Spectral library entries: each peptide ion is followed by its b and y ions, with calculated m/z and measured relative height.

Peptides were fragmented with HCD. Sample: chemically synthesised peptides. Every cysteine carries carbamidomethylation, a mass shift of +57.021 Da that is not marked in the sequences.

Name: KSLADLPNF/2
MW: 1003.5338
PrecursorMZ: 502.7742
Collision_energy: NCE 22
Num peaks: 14
166.086 42 y1
280.129 12 y2
329.218 4 b3
363.213 8 b7++
377.182 53 y3
400.255 6 b4
420.235 8 b8++
490.266 12 y4
515.282 18 b5
605.293 2 y5
628.366 100 b6
676.330 2 y6
725.419 11 b7
839.462 64 b8

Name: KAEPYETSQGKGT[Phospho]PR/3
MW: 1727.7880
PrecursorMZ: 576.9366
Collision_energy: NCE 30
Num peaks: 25
175.119 5 y1
200.139 6 b2
272.172 100 y2
329.182 14 b3
348.165 2 y6++
455.711 2 y8++
506.235 4 y9++
510.207 5 y4
570.756 2 y10++
589.298 4 b5
638.302 2 y5
695.324 11 y6
700.814 35 y12++
718.341 9 b6
729.319 5 b13++
765.335 6 y13++
800.854 9 y14++
819.388 4 b7
823.382 2 y7
906.420 3 b8
910.414 5 y8
1011.462 2 y9
1034.479 2 b9
1091.500 2 b10
1140.505 2 y10

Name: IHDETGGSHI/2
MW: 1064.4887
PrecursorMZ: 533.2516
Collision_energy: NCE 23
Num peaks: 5
251.150 50 b2
467.704 33 b9++
476.710 100 y9++
700.326 8 y7
815.353 83 y8

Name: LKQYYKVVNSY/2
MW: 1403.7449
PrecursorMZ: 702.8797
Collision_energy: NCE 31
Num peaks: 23
182.081 27 y1
242.186 100 b2
269.113 51 y2
370.245 66 b3
383.156 23 y3
412.737 3 b6++
482.225 8 y4
511.805 4 b8++
533.308 15 b4
568.827 9 b9++
581.293 4 y5
582.290 5 y9++
612.343 13 b10++
646.338 56 y10++
696.372 16 b5
709.388 29 y6
824.466 9 b6
872.451 37 y7
923.535 19 b7
1022.603 30 b8
1035.515 49 y8
1136.646 13 b9
1163.573 56 y9

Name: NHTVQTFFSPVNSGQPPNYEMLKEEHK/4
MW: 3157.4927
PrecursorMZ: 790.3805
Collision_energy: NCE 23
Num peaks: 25
252.109 4 b2
284.172 9 y2
414.704 9 b7++
488.238 9 b8++
531.754 13 b9++
580.284 17 b5
681.331 17 b6
699.674 57 y18+++
709.343 4 y11++
728.685 22 y19+++
730.352 9 b13++
757.869 100 y12++
758.863 39 b14++
828.400 26 b7
850.409 22 y14++
893.925 17 y15++
950.947 35 y16++
975.468 22 b8
1000.481 9 y17++
1049.007 39 y18++
1062.500 30 b9
1092.523 13 y19++
1166.057 4 y20++
1514.731 9 y12
1516.718 4 b14

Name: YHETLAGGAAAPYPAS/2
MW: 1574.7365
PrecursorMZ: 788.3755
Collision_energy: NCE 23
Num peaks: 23
274.140 100 y3
301.130 1 b2
437.203 4 y4
486.233 2 b10++
521.751 4 b11++
534.256 40 y5
570.278 5 b12++
605.293 10 y6
644.304 3 b5
651.809 5 b13++
676.330 2 y7
700.336 7 b14++
715.341 5 b6
735.854 8 b15++
772.362 2 b7
829.384 2 b8
861.410 2 y10
900.421 7 b9
932.447 1 y11
971.458 14 b10
1042.495 48 b11
1139.548 2 b12
1302.611 39 b13

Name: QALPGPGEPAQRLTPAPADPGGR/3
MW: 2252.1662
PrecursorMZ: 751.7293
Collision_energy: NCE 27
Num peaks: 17
200.103 19 b2
313.187 41 b3
335.169 2 y7++
386.215 55 y4
419.214 2 y9++
669.331 4 y7
708.883 2 b14++
750.378 1 b8
752.405 43 y15++
837.421 9 y9
893.963 9 y18++
922.474 8 y19++
934.487 2 b19++
938.469 1 y10
971.000 100 y20++
1027.542 5 y21++
1063.061 1 y22++

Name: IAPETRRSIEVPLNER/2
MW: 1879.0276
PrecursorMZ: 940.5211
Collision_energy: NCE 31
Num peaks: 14
175.119 100 y1
304.162 8 y2
628.341 23 y5
668.373 15 b6
727.410 46 y6
735.413 46 y12++
824.474 15 b7
848.460 8 y14++
853.465 85 b15++
911.506 54 b8
1056.568 15 y9
1153.632 15 b10
1212.670 8 y10
1705.923 8 b15

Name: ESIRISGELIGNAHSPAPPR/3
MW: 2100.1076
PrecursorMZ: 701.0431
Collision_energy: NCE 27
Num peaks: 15
175.119 14 y1
381.206 29 y7++
502.257 14 y10++
537.314 100 y5
624.346 71 y6
670.862 14 b13++
739.392 43 b14++
761.405 29 y7
782.908 71 b15++
866.952 29 b17++
872.447 43 b8
985.531 43 b9
1003.507 29 y10
1098.615 14 b10
1340.717 29 b13

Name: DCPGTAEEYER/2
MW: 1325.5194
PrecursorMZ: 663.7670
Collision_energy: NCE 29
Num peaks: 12
175.119 9 y1
276.065 26 b2
304.162 1 y2
467.225 5 y3
526.238 97 y9++
596.267 9 y4
606.253 2 y10++
725.310 12 y5
796.347 21 y6
897.395 12 y7
954.416 25 y8
1051.469 100 y9